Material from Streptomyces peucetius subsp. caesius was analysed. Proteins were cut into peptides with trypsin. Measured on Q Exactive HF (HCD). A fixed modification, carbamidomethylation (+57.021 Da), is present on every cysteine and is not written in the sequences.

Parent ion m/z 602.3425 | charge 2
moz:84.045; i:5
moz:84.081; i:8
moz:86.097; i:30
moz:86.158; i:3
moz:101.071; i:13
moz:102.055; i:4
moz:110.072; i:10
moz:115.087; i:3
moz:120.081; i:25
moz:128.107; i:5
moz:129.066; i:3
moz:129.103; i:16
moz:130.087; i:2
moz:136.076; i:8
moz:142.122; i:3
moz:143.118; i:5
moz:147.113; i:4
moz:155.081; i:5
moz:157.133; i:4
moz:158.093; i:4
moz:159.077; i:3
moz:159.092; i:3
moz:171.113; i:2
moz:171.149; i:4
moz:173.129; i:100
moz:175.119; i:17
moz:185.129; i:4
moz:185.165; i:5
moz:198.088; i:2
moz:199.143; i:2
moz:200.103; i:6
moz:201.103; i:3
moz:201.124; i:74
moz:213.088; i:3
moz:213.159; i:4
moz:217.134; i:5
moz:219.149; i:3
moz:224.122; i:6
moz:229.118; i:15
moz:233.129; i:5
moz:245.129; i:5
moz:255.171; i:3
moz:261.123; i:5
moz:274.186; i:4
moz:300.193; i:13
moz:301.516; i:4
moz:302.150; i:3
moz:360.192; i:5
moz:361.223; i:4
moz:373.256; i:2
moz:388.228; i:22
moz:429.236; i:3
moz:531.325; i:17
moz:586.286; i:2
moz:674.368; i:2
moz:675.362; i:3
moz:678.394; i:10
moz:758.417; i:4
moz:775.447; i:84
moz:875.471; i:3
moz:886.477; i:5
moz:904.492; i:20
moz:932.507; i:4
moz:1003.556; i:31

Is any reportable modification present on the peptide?
No.

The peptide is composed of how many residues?
Its length is 11 residues.

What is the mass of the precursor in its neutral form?
From (m/z − 1.00728) × 2 we get 1202.670 Da.

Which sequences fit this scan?
TVVEPFGLSVR, very strong

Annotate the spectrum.
- 173.129: a2+
- 775.447: y7+
- 201.124: b2+
- 1003.556: y9+
- 86.097: imm(L/I)
- 120.081: imm(F)
- 388.228: y7++
- 904.492: y8+
- 175.119: y1+
- 531.325: y5+
- 229.118: internal VE
- 300.193: b3+
- 678.394: y6+
- 84.045: imm(E-H2O)
- 217.134: internal PF-CO
- 143.118: internal GL-CO
- 886.477: y8-H2O+
- 245.129: internal PF
- 158.093: y1-NH3+
- 361.223: y3+
- 171.149: internal VV-CO
- 274.186: y2+
- 758.417: y7-NH3+
- 102.055: imm(E)
- 302.150: internal PFG
- 429.236: b4+
- 199.143: internal VV
- 171.113: internal GL

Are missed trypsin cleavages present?
No.